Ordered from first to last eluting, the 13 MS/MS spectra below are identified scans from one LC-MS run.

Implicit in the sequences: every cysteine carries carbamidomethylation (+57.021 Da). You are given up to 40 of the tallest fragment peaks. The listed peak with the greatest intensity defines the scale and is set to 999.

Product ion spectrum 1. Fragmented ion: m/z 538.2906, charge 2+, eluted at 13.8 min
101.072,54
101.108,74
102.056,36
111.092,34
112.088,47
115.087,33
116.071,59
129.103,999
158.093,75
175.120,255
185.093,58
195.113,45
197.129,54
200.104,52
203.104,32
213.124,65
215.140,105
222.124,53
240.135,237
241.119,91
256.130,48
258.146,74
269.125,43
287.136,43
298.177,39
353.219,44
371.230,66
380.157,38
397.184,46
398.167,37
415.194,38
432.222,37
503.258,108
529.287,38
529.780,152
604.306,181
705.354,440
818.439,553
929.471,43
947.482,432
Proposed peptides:
1) KEITTAQER, high
Mods: none | Intensity explained: 69% | Bonds covered: 7 of 8
Peak identities:
101.072,54 "immonium Q"
101.108,74 "a1+"
102.056,36 "immonium E"
111.092,34 "unknown"
112.088,47 "immonium R-NH3"
115.087,33 "unknown"
116.071,59 "unknown"
129.103,999 "unknown"
158.093,75 "y1-NH3+"
175.120,255 "y1+"
185.093,58 "internal TT-H2O"
195.113,45 "unknown"
197.129,54 "internal IT-H2O"
200.104,52 "internal AQ"
203.104,32 "internal TT"
213.124,65 "unknown"
215.140,105 "internal IT"
222.124,53 "unknown"
240.135,237 "b2-H2O+"
241.119,91 "b2-NH3+"
256.130,48 "unknown"
258.146,74 "b2+"
269.125,43 "unknown"
287.136,43 "y2-NH3+"
298.177,39 "unknown"
353.219,44 "b3-H2O+"
371.230,66 "b3+"
380.157,38 "unknown"
397.184,46 "unknown"
398.167,37 "unknown"
415.194,38 "y3-NH3+"
432.222,37 "y3+"
503.258,108 "y4+"
529.287,38 "parent-H2O++"
529.780,152 "parent-NH3++"
604.306,181 "y5+"
705.354,440 "y6+"
818.439,553 "y7+"
929.471,43 "y8-H2O+"
947.482,432 "y8+"

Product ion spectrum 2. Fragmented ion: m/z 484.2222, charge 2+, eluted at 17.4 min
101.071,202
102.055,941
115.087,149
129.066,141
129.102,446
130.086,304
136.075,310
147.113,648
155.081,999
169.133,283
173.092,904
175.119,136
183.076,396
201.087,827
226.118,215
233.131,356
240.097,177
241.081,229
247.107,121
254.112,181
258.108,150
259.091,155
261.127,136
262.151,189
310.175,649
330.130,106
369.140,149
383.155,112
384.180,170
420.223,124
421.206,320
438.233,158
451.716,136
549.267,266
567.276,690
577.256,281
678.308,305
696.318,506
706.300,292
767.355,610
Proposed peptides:
1) EAAEEQYK, high
Mods: none | Intensity explained: 73% | Bonds covered: 6 of 7 | Taxon: Brugia malayi
Peak identities:
101.071,202 "immonium Q"
102.055,941 "a1+"
115.087,149 "unknown"
129.066,141 "unknown"
129.102,446 "y1-H2O+"
130.086,304 "y1-NH3+"
136.075,310 "immonium Y"
147.113,648 "y1+"
155.081,999 "unknown"
169.133,283 "unknown"
173.092,904 "a2+"
175.119,136 "unknown"
183.076,396 "b2-H2O+"
201.087,827 "b2+"
226.118,215 "unknown"
233.131,356 "unknown"
240.097,177 "internal EQ-H2O"
241.081,229 "internal EE-H2O"
247.107,121 "unknown"
254.112,181 "b3-H2O+"
258.108,150 "internal EQ"
259.091,155 "internal EE"
261.127,136 "unknown"
262.151,189 "unknown"
310.175,649 "y2+"
330.130,106 "internal AEE"
369.140,149 "unknown"
383.155,112 "b4-H2O+"
384.180,170 "y6++"
420.223,124 "y3-H2O+"
421.206,320 "y3-NH3+"
438.233,158 "y3+"
451.716,136 "unknown"
549.267,266 "y4-H2O+"
567.276,690 "y4+"
577.256,281 "unknown"
678.308,305 "y5-H2O+"
696.318,506 "y5+"
706.300,292 "unknown"
767.355,610 "y6+"

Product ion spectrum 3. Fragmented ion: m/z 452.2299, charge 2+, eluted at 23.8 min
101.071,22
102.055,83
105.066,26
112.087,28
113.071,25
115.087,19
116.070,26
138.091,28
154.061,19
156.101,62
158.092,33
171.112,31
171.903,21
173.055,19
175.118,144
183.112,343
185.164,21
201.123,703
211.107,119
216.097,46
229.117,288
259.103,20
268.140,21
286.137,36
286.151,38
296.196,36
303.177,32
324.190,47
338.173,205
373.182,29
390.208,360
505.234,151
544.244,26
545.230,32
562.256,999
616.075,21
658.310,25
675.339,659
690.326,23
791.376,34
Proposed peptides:
1) EVIGDSQR, high
Mods: none | Intensity explained: 85% | Bonds covered: 6 of 7 | Taxon: Brugia malayi
Peak identities:
101.071,22 "immonium Q"
102.055,83 "a1+"
105.066,26 "unknown"
112.087,28 "immonium R-NH3"
113.071,25 "unknown"
115.087,19 "unknown"
116.070,26 "unknown"
138.091,28 "unknown"
154.061,19 "unknown"
156.101,62 "unknown"
158.092,33 "y1-NH3+"
171.112,31 "internal IG"
171.903,21 "unknown"
173.055,19 "internal GD"
175.118,144 "y1+"
183.112,343 "unknown"
185.164,21 "unknown"
201.123,703 "a2+"
211.107,119 "b2-H2O+"
216.097,46 "internal SQ"
229.117,288 "b2+"
259.103,20 "unknown"
268.140,21 "unknown"
286.137,36 "internal IGD"
286.151,38 "y2-NH3+"
296.196,36 "unknown"
303.177,32 "y2+"
324.190,47 "b3-H2O+"
338.173,205 "y6++"
373.182,29 "y3-NH3+"
390.208,360 "y3+"
505.234,151 "y4+"
544.244,26 "y5-H2O+"
545.230,32 "y5-NH3+"
562.256,999 "y5+"
616.075,21 "unknown"
658.310,25 "y6-NH3+"
675.339,659 "y6+"
690.326,23 "unknown"
791.376,34 "unknown"

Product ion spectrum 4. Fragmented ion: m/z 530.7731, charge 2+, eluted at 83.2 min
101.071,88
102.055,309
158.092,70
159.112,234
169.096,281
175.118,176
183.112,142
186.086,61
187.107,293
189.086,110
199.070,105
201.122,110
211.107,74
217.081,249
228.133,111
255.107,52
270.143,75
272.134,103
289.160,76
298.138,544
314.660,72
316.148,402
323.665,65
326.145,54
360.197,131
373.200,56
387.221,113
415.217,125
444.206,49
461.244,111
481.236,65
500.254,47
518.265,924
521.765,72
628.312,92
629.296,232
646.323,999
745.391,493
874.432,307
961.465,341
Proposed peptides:
1) VSEVQGTANR, high
Mods: none | Intensity explained: 94% | Bonds covered: 9 of 9 | Taxon: Brugia malayi
Peak identities:
101.071,88 "immonium Q"
102.055,309 "immonium E"
158.092,70 "y1-NH3+"
159.112,234 "a2+"
169.096,281 "b2-H2O+"
175.118,176 "y1+"
183.112,142 "unknown"
186.086,61 "internal QG"
187.107,293 "b2+"
189.086,110 "internal SE-CO"
199.070,105 "internal SE-H2O"
201.122,110 "unknown"
211.107,74 "unknown"
217.081,249 "internal SE"
228.133,111 "internal VQ"
255.107,52 "unknown"
270.143,75 "unknown"
272.134,103 "y2-NH3+"
289.160,76 "y2+"
298.138,544 "b3-H2O+"
314.660,72 "y6-H2O++"
316.148,402 "b3+"
323.665,65 "y6++"
326.145,54 "unknown"
360.197,131 "y3+"
373.200,56 "y7++"
387.221,113 "a4+"
415.217,125 "b4+"
444.206,49 "internal SEVQ"
461.244,111 "y4+"
481.236,65 "y9++"
500.254,47 "y5-H2O+"
518.265,924 "y5+"
521.765,72 "parent-H2O++"
628.312,92 "y6-H2O+"
629.296,232 "y6-NH3+"
646.323,999 "y6+"
745.391,493 "y7+"
874.432,307 "y8+"
961.465,341 "y9+"

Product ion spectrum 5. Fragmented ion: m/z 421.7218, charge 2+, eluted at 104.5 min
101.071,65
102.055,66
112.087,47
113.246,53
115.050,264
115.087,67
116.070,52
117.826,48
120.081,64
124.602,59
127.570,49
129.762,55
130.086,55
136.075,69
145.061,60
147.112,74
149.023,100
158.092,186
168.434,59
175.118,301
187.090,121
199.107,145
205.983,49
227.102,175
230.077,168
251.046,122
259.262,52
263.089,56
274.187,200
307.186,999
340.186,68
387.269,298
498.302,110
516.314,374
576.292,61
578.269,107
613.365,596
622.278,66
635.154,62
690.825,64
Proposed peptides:
1) GGDPELVR, high
Mods: none | Intensity explained: 70% | Bonds covered: 6 of 7 | Taxon: Brugia malayi
Peak identities:
101.071,65 "unknown"
102.055,66 "immonium E"
112.087,47 "immonium R-NH3"
113.246,53 "unknown"
115.050,264 "b2+"
115.087,67 "unknown"
116.070,52 "unknown"
117.826,48 "unknown"
120.081,64 "unknown"
124.602,59 "unknown"
127.570,49 "unknown"
129.762,55 "unknown"
130.086,55 "unknown"
136.075,69 "unknown"
145.061,60 "unknown"
147.112,74 "unknown"
149.023,100 "unknown"
158.092,186 "y1-NH3+"
168.434,59 "unknown"
175.118,301 "y1+"
187.090,121 "unknown"
199.107,145 "internal PE-CO"
205.983,49 "unknown"
227.102,175 "internal PE"
230.077,168 "b3+"
251.046,122 "unknown"
259.262,52 "unknown"
263.089,56 "unknown"
274.187,200 "y2+"
307.186,999 "y5++"
340.186,68 "internal PEL"
387.269,298 "y3+"
498.302,110 "y4-H2O+"
516.314,374 "y4+"
576.292,61 "unknown"
578.269,107 "unknown"
613.365,596 "y5+"
622.278,66 "unknown"
635.154,62 "unknown"
690.825,64 "unknown"

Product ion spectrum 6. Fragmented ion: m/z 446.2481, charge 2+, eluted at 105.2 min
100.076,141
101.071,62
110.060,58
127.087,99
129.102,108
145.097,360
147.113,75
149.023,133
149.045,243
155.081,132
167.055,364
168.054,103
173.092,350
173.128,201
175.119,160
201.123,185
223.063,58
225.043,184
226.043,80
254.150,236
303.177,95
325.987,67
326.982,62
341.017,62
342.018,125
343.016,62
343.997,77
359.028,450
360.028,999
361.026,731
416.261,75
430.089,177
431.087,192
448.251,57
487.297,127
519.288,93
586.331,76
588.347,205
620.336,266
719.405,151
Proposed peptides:
1) TAVTESKR, high
Mods: none | Intensity explained: 23% | Bonds covered: 4 of 7
Peak identities:
100.076,141 "unknown"
101.071,62 "unknown"
110.060,58 "unknown"
127.087,99 "unknown"
129.102,108 "unknown"
145.097,360 "a2+"
147.113,75 "unknown"
149.023,133 "unknown"
149.045,243 "unknown"
155.081,132 "b2-H2O+"
167.055,364 "unknown"
168.054,103 "unknown"
173.092,350 "b2+"
173.128,201 "unknown"
175.119,160 "y1+"
201.123,185 "unknown"
223.063,58 "unknown"
225.043,184 "unknown"
226.043,80 "unknown"
254.150,236 "b3-H2O+"
303.177,95 "unknown"
325.987,67 "unknown"
326.982,62 "unknown"
341.017,62 "unknown"
342.018,125 "unknown"
343.016,62 "unknown"
343.997,77 "unknown"
359.028,450 "unknown"
360.028,999 "unknown"
361.026,731 "unknown"
416.261,75 "unknown"
430.089,177 "unknown"
431.087,192 "unknown"
448.251,57 "unknown"
487.297,127 "unknown"
519.288,93 "y4+"
586.331,76 "unknown"
588.347,205 "unknown"
620.336,266 "y5+"
719.405,151 "y6+"

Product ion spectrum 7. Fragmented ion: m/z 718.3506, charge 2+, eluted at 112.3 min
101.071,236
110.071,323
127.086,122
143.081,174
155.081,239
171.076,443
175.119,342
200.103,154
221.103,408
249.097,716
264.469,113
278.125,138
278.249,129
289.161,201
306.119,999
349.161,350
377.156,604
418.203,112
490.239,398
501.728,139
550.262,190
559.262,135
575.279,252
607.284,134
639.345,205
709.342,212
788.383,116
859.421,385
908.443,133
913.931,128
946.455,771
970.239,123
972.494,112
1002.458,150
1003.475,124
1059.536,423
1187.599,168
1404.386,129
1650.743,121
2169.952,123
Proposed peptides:
1) [Gln->pyro-Glu]-QHGALSAQELENR, high
Mods: cyclisation to pyroglutamate on the N-terminus | Intensity explained: 69% | Bonds covered: 9 of 12 | Taxon: Brugia malayi
Peak identities:
101.071,236 "immonium Q"
110.071,323 "immonium H"
127.086,122 "unknown"
143.081,174 "unknown"
155.081,239 "unknown"
171.076,443 "unknown"
175.119,342 "y1+"
200.103,154 "internal AQ"
221.103,408 "a2+"
249.097,716 "b2+"
264.469,113 "unknown"
278.125,138 "a3+"
278.249,129 "unknown"
289.161,201 "y2+"
306.119,999 "b3+"
349.161,350 "a4+"
377.156,604 "b4+"
418.203,112 "y3+"
490.239,398 "b5+"
501.728,139 "unknown"
550.262,190 "unknown"
559.262,135 "b6-H2O+"
575.279,252 "unknown"
607.284,134 "unknown"
639.345,205 "unknown"
709.342,212 "parent-H2O++"
788.383,116 "y6+"
859.421,385 "y7+"
908.443,133 "unknown"
913.931,128 "unknown"
946.455,771 "y8+"
970.239,123 "unknown"
972.494,112 "unknown"
1002.458,150 "unknown"
1003.475,124 "unknown"
1059.536,423 "y9+"
1187.599,168 "y11+"
1404.386,129 "unknown"
1650.743,121 "unknown"
2169.952,123 "unknown"

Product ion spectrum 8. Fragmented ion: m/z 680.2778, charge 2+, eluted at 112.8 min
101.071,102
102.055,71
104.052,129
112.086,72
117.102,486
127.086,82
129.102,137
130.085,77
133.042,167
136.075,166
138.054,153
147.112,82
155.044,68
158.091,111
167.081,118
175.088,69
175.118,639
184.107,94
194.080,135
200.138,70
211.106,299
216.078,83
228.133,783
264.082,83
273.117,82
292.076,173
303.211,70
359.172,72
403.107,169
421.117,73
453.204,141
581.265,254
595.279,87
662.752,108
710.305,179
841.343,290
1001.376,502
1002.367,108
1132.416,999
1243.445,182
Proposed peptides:
1) VQMCMEQYDR, high
Mods: only the fixed ones | Intensity explained: 75% | Bonds covered: 7 of 9 | Taxon: Brugia malayi
Peak identities:
101.071,102 "immonium Q"
102.055,71 "immonium E"
104.052,129 "immonium M"
112.086,72 "immonium R-NH3"
117.102,486 "unknown"
127.086,82 "unknown"
129.102,137 "unknown"
130.085,77 "unknown"
133.042,167 "immonium C(cam)"
136.075,166 "immonium Y"
138.054,153 "unknown"
147.112,82 "unknown"
155.044,68 "unknown"
158.091,111 "y1-NH3+"
167.081,118 "unknown"
175.088,69 "unknown"
175.118,639 "y1+"
184.107,94 "unknown"
194.080,135 "unknown"
200.138,70 "a2+"
211.106,299 "b2-NH3+"
216.078,83 "unknown"
228.133,783 "b2+"
264.082,83 "internal MC-CO"
273.117,82 "y2-NH3+"
292.076,173 "internal MC"
303.211,70 "unknown"
359.172,72 "b3+"
403.107,169 "internal CME-H2O"
421.117,73 "internal CME"
453.204,141 "y3+"
581.265,254 "y4+"
595.279,87 "unknown"
662.752,108 "unknown"
710.305,179 "y5+"
841.343,290 "y6+"
1001.376,502 "y7+"
1002.367,108 "unknown"
1132.416,999 "y8+"
1243.445,182 "y9-NH3+"

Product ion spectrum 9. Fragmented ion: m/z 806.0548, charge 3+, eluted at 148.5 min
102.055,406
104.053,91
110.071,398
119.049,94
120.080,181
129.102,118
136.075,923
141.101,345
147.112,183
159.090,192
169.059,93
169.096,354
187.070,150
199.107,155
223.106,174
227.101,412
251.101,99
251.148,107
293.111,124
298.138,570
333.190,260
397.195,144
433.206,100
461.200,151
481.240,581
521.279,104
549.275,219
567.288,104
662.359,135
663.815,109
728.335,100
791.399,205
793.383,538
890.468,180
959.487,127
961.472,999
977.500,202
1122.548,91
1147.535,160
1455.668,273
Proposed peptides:
1) AGSPVHLEVSYEGEPAPEAYWK, high
Mods: none | Intensity explained: 95% | Bonds covered: 12 of 21 | Taxon: Brugia malayi
Peak identities:
102.055,406 "immonium E"
104.053,91 "unknown"
110.071,398 "immonium H"
119.049,94 "unknown"
120.080,181 "unknown"
129.102,118 "y1-H2O+"
136.075,923 "immonium Y"
141.101,345 "internal PA-CO"
147.112,183 "y1+"
159.090,192 "immonium W"
169.059,93 "internal EG-H2O"
169.096,354 "internal PA"
187.070,150 "internal EG"
199.107,155 "internal EP-CO"
223.106,174 "internal SY-CO"
227.101,412 "internal EP"
251.101,99 "internal SY"
251.148,107 "internal HL"
293.111,124 "internal YE"
298.138,570 "internal EPA"
333.190,260 "y2+"
397.195,144 "y6++"
433.206,100 "unknown"
461.200,151 "internal PEAY"
481.240,581 "y8++"
521.279,104 "a6+"
549.275,219 "b6+"
567.288,104 "y4+"
662.359,135 "b7+"
663.815,109 "b13++"
728.335,100 "b14++"
791.399,205 "b8+"
793.383,538 "y6+"
890.468,180 "b9+"
959.487,127 "b10-H2O+"
961.472,999 "y8+"
977.500,202 "b10+"
1122.548,91 "b11-H2O+"
1147.535,160 "y10+"
1455.668,273 "b14+"

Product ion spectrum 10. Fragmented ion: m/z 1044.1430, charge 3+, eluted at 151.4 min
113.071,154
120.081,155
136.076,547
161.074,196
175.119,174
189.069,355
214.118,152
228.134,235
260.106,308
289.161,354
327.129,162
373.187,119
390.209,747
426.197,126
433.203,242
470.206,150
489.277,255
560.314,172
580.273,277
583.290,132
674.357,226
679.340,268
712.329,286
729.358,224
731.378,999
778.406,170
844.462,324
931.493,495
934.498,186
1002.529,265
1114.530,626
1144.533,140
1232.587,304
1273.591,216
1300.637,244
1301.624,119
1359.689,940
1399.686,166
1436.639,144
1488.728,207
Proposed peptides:
1) ITGSGGNIDDTIEYIDSM[Oxidation]DDASLGNAVTGGR, fairly high
Mods: oxidation on M18 | Intensity explained: 47% | Bonds covered: 13 of 30 | Taxon: Brugia malayi
Peak identities:
113.071,154 "unknown"
120.081,155 "unknown"
136.076,547 "immonium Y"
161.074,196 "unknown"
175.119,174 "y1+"
189.069,355 "unknown"
214.118,152 "unknown"
228.134,235 "internal NI"
260.106,308 "unknown"
289.161,354 "y3+"
327.129,162 "unknown"
373.187,119 "unknown"
390.209,747 "y4+"
426.197,126 "unknown"
433.203,242 "unknown"
470.206,150 "unknown"
489.277,255 "y5+"
560.314,172 "y6+"
580.273,277 "unknown"
583.290,132 "unknown"
674.357,226 "y7+"
679.340,268 "unknown"
712.329,286 "unknown"
729.358,224 "unknown"
731.378,999 "y8+"
778.406,170 "unknown"
844.462,324 "y9+"
931.493,495 "y10+"
934.498,186 "unknown"
1002.529,265 "y11+"
1114.530,626 "unknown"
1144.533,140 "unknown"
1232.587,304 "y13+"
1273.591,216 "b13+"
1300.637,244 "unknown"
1301.624,119 "unknown"
1359.689,940 "unknown"
1399.686,166 "unknown"
1436.639,144 "b14+"
1488.728,207 "unknown"
Probably mixed in: GMALNLEPDNVGVVVFGNDK [z=2] - 189.069 = b2+ | 260.106 = b3+ | 373.187 = b4+ | 433.203 = y4+ | 580.273 = y5+ | 679.340 = y6+ | 729.358 = b7+ | 778.406 = y7+ | 934.498 = y9+ | 1359.689 = y13+ | 1488.728 = y14+

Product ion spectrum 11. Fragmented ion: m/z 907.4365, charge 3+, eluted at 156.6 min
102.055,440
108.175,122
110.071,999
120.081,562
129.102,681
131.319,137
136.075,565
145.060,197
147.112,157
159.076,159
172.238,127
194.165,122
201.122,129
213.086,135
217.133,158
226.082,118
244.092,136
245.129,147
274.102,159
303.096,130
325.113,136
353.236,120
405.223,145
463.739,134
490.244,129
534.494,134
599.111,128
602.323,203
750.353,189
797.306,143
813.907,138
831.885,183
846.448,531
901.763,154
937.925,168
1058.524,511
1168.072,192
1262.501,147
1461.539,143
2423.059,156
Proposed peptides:
1) SGENSDTYLKPVAHYPDPFLGGNNK, fairly high
Mods: none | Intensity explained: 71% | Bonds covered: 7 of 24 | Taxon: Brugia malayi
Peak identities:
102.055,440 "immonium E"
108.175,122 "unknown"
110.071,999 "immonium H"
120.081,562 "immonium F"
129.102,681 "y1-H2O+"
131.319,137 "unknown"
136.075,565 "immonium Y"
145.060,197 "b2+"
147.112,157 "y1+"
159.076,159 "unknown"
172.238,127 "unknown"
194.165,122 "unknown"
201.122,129 "unknown"
213.086,135 "internal PD"
217.133,158 "internal PF-CO"
226.082,118 "internal EN-H2O"
244.092,136 "internal EN"
245.129,147 "internal PF"
274.102,159 "b3+"
303.096,130 "unknown"
325.113,136 "unknown"
353.236,120 "unknown"
405.223,145 "internal PVAH"
463.739,134 "unknown"
490.244,129 "unknown"
534.494,134 "unknown"
599.111,128 "unknown"
602.323,203 "y6+"
750.353,189 "b14++"
797.306,143 "unknown"
813.907,138 "unknown"
831.885,183 "b15++"
846.448,531 "y8+"
901.763,154 "parent-NH3+++"
937.925,168 "b17++"
1058.524,511 "y10+"
1168.072,192 "unknown"
1262.501,147 "unknown"
1461.539,143 "unknown"
2423.059,156 "unknown"

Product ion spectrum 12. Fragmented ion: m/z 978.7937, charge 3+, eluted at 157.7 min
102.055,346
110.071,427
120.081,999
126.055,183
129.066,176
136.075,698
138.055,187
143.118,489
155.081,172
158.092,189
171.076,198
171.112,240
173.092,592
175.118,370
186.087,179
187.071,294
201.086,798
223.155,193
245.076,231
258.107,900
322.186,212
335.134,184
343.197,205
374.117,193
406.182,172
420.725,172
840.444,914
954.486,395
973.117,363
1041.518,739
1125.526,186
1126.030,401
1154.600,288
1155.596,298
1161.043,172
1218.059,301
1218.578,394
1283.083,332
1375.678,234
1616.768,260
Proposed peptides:
1) AEGLENADEELFGANGYISNPNGHIFR, fairly high
Mods: none | Intensity explained: 83% | Bonds covered: 11 of 26 | Taxon: Brugia malayi
Peak identities:
102.055,346 "immonium E"
110.071,427 "immonium H"
120.081,999 "immonium F"
126.055,183 "unknown"
129.066,176 "internal GA"
136.075,698 "immonium Y"
138.055,187 "unknown"
143.118,489 "internal GL-CO"
155.081,172 "unknown"
158.092,189 "y1-NH3+"
171.076,198 "unknown"
171.112,240 "internal GL"
173.092,592 "a2+"
175.118,370 "y1+"
186.087,179 "internal NA"
187.071,294 "internal EG"
201.086,798 "b2+"
223.155,193 "unknown"
245.076,231 "internal DE"
258.107,900 "b3+"
322.186,212 "y2+"
335.134,184 "internal NGY"
343.197,205 "unknown"
374.117,193 "internal DEE"
406.182,172 "internal PNGH"
420.725,172 "y7++"
840.444,914 "y7+"
954.486,395 "y8+"
973.117,363 "parent-NH3+++"
1041.518,739 "y9+"
1125.526,186 "y20++"
1126.030,401 "y20++ 13C"
1154.600,288 "y10+"
1155.596,298 "y10+ 13C"
1161.043,172 "y21++"
1218.059,301 "y22++"
1218.578,394 "unknown"
1283.083,332 "unknown"
1375.678,234 "unknown"
1616.768,260 "unknown"

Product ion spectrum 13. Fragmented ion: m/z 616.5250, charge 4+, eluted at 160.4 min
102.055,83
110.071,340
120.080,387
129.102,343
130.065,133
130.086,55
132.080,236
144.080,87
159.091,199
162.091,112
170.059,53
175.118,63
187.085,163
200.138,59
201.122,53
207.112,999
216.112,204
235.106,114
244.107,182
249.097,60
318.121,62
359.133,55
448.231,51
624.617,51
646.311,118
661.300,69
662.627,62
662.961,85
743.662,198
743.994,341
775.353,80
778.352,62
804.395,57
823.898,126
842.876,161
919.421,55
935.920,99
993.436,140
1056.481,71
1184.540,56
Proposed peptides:
1) SFGWDSVESFHQHDVQELCR, high
Mods: only the fixed ones | Intensity explained: 71% | Bonds covered: 12 of 19
Peak identities:
102.055,83 "immonium E"
110.071,340 "immonium H"
120.080,387 "immonium F"
129.102,343 "unknown"
130.065,133 "unknown"
130.086,55 "unknown"
132.080,236 "unknown"
144.080,87 "unknown"
159.091,199 "immonium W"
162.091,112 "unknown"
170.059,53 "unknown"
175.118,63 "y1+"
187.085,163 "unknown"
200.138,59 "unknown"
201.122,53 "unknown"
207.112,999 "a2+"
216.112,204 "internal GW-CO"
235.106,114 "b2+"
244.107,182 "internal GW"
249.097,60 "unknown"
318.121,62 "y2-NH3+"
359.133,55 "internal GWD"
448.231,51 "y3+"
624.617,51 "unknown"
646.311,118 "unknown"
661.300,69 "y10++"
662.627,62 "y16+++"
662.961,85 "y16+++ 13C"
743.662,198 "y18+++"
743.994,341 "y18+++ 13C"
775.353,80 "unknown"
778.352,62 "y12++"
804.395,57 "y6+"
823.898,126 "unknown"
842.876,161 "y13++"
919.421,55 "y7+"
935.920,99 "y15++"
993.436,140 "y16++"
1056.481,71 "y8+"
1184.540,56 "y9+"

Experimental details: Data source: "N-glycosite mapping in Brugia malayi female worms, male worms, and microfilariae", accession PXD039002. The sample material stems from Brugia malayi. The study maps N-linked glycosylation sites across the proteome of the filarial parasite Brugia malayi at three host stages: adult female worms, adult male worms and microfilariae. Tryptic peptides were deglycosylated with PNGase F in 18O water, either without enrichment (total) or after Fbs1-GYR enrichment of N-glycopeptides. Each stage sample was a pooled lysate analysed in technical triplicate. Sample details: material: whole worms; time: adult male; treatment: PNGase F deglycosylation in 18O water; extract: total tryptic peptides (no enrichment). The proteins underwent trypsin digestion. MS used: Q Exactive.